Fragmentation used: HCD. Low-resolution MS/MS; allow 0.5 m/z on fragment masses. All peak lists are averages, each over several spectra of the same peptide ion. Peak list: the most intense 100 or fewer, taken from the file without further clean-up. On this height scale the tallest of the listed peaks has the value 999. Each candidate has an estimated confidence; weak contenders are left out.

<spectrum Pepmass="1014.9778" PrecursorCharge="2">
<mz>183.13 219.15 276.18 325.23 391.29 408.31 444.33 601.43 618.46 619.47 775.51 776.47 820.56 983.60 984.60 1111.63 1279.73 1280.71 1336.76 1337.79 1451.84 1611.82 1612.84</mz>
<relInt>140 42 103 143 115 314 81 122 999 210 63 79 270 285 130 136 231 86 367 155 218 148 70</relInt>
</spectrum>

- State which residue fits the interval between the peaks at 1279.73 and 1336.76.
  The separation is 57.03, consistent with glycine (G) at residue mass 57.02.

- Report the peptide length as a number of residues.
  18 residues.

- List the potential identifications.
  AQAFC[Carbamidomethyl]DGPAQYTTPINFK - high, 99%

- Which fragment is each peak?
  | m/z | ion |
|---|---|
| 408.31 | y3+ |
| 618.46 | y5+ |
| 820.56 | y7+ |
| 983.60 | y8+ |
| 1111.63 | y9+ |
| 1279.73 | y11+ |
| 1336.76 | y12+ |
| 1451.84 | y13+ |
| 1611.82 | y14+ |
| 276.18 | y2-H2O+ |
| 391.29 | y3-NH3+ |
| 601.43 | y5-NH3+ |
| 183.13 | b2-NH3+ |
| 619.47 | y5+ isotope |
| 984.60 | y8+ isotope |
| 1280.71 | y11+ isotope |
| 1337.79 | y12+ isotope |
| 1612.84 | y14+ isotope |

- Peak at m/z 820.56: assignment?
  Peak at m/z 820.56, assigned y7+: the last 7 residues (TTPINFK), charge 1+.